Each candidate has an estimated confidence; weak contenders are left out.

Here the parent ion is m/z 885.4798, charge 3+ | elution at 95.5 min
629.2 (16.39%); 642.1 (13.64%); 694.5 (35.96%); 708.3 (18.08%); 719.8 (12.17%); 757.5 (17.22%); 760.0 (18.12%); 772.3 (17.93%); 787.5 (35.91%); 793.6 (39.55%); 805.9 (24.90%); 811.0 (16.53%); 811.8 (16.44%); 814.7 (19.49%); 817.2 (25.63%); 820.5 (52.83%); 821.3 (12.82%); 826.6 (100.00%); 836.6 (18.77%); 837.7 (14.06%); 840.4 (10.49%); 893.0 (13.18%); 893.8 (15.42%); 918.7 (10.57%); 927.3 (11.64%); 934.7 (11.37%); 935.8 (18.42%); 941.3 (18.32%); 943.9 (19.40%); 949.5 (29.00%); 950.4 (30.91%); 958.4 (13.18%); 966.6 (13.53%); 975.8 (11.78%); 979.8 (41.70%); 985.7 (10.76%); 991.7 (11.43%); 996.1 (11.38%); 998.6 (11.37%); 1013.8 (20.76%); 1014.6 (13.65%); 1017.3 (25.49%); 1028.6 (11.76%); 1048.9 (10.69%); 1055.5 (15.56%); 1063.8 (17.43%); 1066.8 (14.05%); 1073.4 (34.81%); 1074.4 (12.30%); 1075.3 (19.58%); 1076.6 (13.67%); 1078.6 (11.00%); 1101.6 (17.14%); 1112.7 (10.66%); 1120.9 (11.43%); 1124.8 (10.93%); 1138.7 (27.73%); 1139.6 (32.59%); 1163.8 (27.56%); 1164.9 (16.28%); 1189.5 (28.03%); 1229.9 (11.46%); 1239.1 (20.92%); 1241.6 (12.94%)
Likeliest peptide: [Acetyl]-SAKSENKQSVKALEELLKHLTVC[Carbamidomethyl] - 99%
Formula: C114H196N32O38S
Calculated mass: 2653.4109 Da
Error: +2.5 ppm
Matched intensity: 32%
Source protein: Elongation factor 3 (tef3, O94489)
Protein's organism: Schizosaccharomyces pombe
Residues whose order the peaks leave open: S1-K3, S4-E5, Q8-V10, K11-L13, H19-L20, V22-C23
Fragment ions: [(629.2, "y5"), (757.5, "y6"), (787.5, "b7"), (826.6, "b22^3 or y14^2"), (836.6, "b15^2"), (893.0, "b16^2"), (934.7, "y16^2"), (949.5, "b17^2"), (998.6, "y17^2"), (1013.8, "b18^2"), (1055.5, "y18^2"), (1101.6, "b10"), (1112.7, "y9"), (1138.7, "b20^2"), (1163.8, "y20^2"), (1189.5, "b21^2"), (1241.6, "y10")]

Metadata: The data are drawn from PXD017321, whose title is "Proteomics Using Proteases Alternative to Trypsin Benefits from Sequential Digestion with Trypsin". The sample derives from Schizosaccharomyces pombe OY26. Sample conditions: strain: oy26; material: whole cell lysate; extract: in-gel digest with AspN. Digest: Asp-N. Precursors were fragmented using CID; instrument: LTQ Orbitrap Elite. Expect fragment mass errors of up to 0.5 m/z.